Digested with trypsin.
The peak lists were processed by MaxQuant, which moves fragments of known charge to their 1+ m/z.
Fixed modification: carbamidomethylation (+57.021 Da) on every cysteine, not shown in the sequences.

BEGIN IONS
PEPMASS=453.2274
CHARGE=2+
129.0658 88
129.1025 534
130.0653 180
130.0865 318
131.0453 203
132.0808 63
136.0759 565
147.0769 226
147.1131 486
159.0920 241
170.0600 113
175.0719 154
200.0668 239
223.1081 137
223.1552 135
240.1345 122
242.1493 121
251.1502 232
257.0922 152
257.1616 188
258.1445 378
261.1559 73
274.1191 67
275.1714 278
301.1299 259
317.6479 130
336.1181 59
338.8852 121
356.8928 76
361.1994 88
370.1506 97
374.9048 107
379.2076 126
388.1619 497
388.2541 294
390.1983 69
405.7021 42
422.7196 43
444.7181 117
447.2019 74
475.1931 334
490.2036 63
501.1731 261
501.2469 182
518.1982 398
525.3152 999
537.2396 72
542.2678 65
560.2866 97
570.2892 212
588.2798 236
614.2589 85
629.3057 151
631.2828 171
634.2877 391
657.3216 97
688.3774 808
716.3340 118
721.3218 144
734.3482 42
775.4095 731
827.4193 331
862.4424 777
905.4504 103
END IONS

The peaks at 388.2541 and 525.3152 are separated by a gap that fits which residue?
It works out to 137.0611, which fits histidine (H) (residue mass 137.0589).

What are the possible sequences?
1) (carb)-SSYHIQK	85%
2) something unlisted	15%

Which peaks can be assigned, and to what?
147.1131,y1
275.1714,y2
388.2541,y3
525.3152,y4
688.3774,y5
775.4095,y6
131.0453,b1
518.1982,b4
631.2828,b5
129.1025,y1-18
130.0865,y1-17
257.1616,y2-18
258.1445,y2-17
379.2076,y6-18(2+)
200.0668,b2-18
490.2036,a4
444.7181,parent-17(2+)
905.4504,parent
223.1552,int HI-28
242.1493,int IQ
251.1502,int HI
301.1299,int YH
370.1506,int SYH-18
388.1619,int SYH
501.2469,int SYHI
542.2678,int YHIQ
136.0759,immonium Y

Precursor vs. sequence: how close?
Expected m/z 453.2274; deviation 0.0 ppm.

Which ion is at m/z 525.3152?
The peak at m/z 525.3152 is y4: the last 4 residues (HIQK), charge 1+.

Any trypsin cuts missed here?
Missed sites: 0.

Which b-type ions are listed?
b1, b4 and b5.